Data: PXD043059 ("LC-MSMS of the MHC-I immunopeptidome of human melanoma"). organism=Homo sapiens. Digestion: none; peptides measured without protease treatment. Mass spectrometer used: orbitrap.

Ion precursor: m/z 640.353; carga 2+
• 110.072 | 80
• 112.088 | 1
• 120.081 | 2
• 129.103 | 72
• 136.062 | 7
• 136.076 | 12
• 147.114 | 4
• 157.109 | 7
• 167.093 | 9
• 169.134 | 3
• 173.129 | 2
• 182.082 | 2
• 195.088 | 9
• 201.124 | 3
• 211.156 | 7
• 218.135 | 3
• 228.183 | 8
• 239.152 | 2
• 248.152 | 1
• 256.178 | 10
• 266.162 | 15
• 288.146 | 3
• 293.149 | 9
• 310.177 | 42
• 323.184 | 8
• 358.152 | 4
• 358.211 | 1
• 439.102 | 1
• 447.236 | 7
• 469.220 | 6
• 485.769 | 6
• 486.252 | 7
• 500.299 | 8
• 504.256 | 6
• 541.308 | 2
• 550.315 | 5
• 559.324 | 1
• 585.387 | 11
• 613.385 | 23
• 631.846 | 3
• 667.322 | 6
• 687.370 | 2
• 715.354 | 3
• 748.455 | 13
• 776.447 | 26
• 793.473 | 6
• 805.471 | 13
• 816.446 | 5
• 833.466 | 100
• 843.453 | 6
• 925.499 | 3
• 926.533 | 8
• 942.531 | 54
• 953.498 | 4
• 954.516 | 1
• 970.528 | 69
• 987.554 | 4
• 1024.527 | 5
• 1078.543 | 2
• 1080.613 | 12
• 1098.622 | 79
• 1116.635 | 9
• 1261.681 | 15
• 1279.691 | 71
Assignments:
y1 +Y 182.082
y2 +K 310.177
y3 +H 447.236
y4 +G 504.256
y5 +Y 667.322
y8 +PFI 1024.527
b2 +RV 256.178
b4 +PF 500.299
b5 +I 613.385
b6 +Y 776.447
b7 +G 833.466
b8 +H 970.528
b8 2+ 485.769
b9 +K 1098.622
y2-NH3 293.149
b2-NH3 239.152
b7-NH3 816.446
b8-NH3 953.498
b9-H2O 1080.613
a2 228.183
a5 585.387
a6 748.455
a7 805.471
a8 942.531
prec 1279.691
internal-GH-CO 167.093
internal-GH 195.088
internal-HK 266.162
internal-GHK 323.184
internal-YGH 358.152
internal-PFI 358.211
internal-PFIYGH 715.354
Imm-H 110.072
Imm-R-NH3 112.088
Imm-F 120.081
Imm-Y 136.076
Peptide call: RVPFIYGHKY
Posterior probability: 0.99
Mods: none | Chemical formula: C63H90N16O13 | Explained intensity: 79% | From protein: Very-long-chain enoyl-CoA reductase (TECR, Q9NZ01) | Taxon: Homo sapiens | Residues the ladder does not order: R1-V2, P3-F4